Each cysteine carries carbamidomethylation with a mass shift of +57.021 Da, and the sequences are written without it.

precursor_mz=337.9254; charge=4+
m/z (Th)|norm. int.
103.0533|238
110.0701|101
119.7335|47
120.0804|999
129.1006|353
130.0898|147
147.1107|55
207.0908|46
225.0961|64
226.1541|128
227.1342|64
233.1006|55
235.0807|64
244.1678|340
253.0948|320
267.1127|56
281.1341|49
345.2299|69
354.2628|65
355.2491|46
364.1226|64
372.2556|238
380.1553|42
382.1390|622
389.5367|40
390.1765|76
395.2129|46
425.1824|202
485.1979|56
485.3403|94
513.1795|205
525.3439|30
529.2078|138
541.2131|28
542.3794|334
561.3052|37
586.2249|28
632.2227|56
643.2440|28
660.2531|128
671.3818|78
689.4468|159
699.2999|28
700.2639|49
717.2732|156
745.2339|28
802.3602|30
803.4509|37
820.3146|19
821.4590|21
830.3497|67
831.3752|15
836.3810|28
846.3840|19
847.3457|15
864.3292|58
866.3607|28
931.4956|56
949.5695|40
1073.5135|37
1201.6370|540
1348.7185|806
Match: FDHEMFGLKPK
How sure: firm
Close rivals: n/a
Mods: none; Calculated monoisotopic mass: 1347.6645 Da; Cleavages seen: 6 of 10; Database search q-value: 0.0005; From protein: Flavin-containing monooxygenase 5 (Fmo5, P97872); Species: Mus musculus; Neutral mass: 1347.672 Da; Stretches of unproven order: F1-E4, F6-G7
Peak identities: 110.07 imm(H); 120.08 imm(F); 129.10 y1-18; 147.11 y1; 226.15 y2-18; 244.17 y2; 364.12 internal-DHE-18; 372.26 y3; 382.14 internal-DHE; 485.34 y4; 513.18 internal-DHEM; 525.34 y5-17; 529.21 b4; 660.25 b5; 689.45 y6; 803.45 y7-17; 864.33 b7; 931.50 y8-18

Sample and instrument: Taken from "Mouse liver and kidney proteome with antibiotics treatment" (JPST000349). Material from Mus musculus was analysed. Enzyme used for proteolysis: trypsin. Acquisition was done on TripleTOF 5600.